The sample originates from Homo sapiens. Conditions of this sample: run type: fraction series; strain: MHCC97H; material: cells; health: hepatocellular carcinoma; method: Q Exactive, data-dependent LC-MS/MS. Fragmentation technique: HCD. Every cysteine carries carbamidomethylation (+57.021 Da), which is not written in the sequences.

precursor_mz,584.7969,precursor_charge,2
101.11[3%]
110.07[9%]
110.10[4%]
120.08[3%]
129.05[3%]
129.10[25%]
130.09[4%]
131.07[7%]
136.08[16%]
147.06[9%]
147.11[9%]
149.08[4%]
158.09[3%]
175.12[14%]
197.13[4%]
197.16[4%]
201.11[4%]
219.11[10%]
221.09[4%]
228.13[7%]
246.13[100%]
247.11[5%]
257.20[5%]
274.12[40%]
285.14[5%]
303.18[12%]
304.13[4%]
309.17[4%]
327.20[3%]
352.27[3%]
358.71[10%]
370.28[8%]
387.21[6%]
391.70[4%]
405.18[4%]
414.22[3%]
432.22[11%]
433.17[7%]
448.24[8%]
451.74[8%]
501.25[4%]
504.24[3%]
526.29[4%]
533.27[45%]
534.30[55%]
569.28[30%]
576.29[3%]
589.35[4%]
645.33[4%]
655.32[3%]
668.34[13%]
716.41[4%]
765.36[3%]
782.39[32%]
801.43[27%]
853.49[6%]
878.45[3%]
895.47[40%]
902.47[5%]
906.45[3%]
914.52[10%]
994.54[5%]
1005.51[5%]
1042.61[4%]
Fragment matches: y1 +R = 175.12, y3 +AG = 303.18, y4 +E = 432.22, y5 +H = 569.28, y5^2+ = 285.14, y6 +V = 668.34, y7 +N = 782.39, y7^2+ = 391.70, y8 +I = 895.47, y8^2+ = 448.24, y9 +V = 994.54, b2 +(carb)-MV = 274.12, b3 +I = 387.21, b4 +N = 501.25, y1-NH3 = 158.09, y7-NH3 = 765.36, y8-NH3 = 878.45, a1 = 147.06, a2 = 246.13, int(IN) = 228.13, int(VIN) = 327.20, immonium H = 110.07
Candidate peptides:
1. (carb)-MVINVHEAGR (prob. 0.99)
Modifications: carbamylation on the N-terminus
Formula: C48H81N17O15S
Source protein: Hepatocyte growth factor receptor (MET, P08581)
Residues: 775-784
Organism: Homo sapiens